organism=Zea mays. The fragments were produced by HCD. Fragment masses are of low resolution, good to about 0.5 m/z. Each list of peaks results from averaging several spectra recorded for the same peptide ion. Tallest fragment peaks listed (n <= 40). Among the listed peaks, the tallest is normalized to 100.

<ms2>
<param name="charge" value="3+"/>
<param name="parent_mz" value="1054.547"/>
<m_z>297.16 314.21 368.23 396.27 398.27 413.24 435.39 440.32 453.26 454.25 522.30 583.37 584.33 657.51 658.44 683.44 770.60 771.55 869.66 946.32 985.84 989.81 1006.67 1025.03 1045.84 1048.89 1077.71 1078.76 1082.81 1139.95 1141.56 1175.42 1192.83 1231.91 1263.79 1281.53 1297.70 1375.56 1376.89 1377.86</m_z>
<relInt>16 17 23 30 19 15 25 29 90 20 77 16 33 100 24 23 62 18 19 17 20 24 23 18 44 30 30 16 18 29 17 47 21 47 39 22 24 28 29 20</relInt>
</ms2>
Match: QAGGVGMVLANDASTGNEIIADAHVLPATQIK [0.99]
Modifications: none
Calculated mass: 3160.6187 Da
Order not shown by the fragments: Q1-G4, G6-M7, T15-I19, P27-K32
Ion assignments: [(657.51, "y6"), (770.60, "y7"), (869.66, "y8"), (435.39, "y8^2"), (1006.67, "y9"), (1077.71, "y10"), (1192.83, "y11"), (1263.79, "y12"), (1376.89, "y13"), (946.32, "y18^2"), (989.81, "y19^2"), (1025.03, "y20^2"), (1082.81, "y21^2"), (1139.95, "y22^2"), (1175.42, "y23^2"), (1231.91, "y24^2"), (1281.53, "y25^2"), (1375.56, "y27^2"), (314.21, "b4"), (413.24, "b5"), (985.84, "b21^2"), (297.16, "b4-NH3"), (396.27, "b5-NH3"), (453.26, "b6-NH3"), (583.37, "b7-H2O"), (584.33, "b7-NH3"), (683.44, "b8-NH3"), (1048.89, "precursor-H2O^3"), (454.25, "b6-NH3+i"), (658.44, "y6+i"), (771.55, "y7+i"), (1377.86, "y13+i")]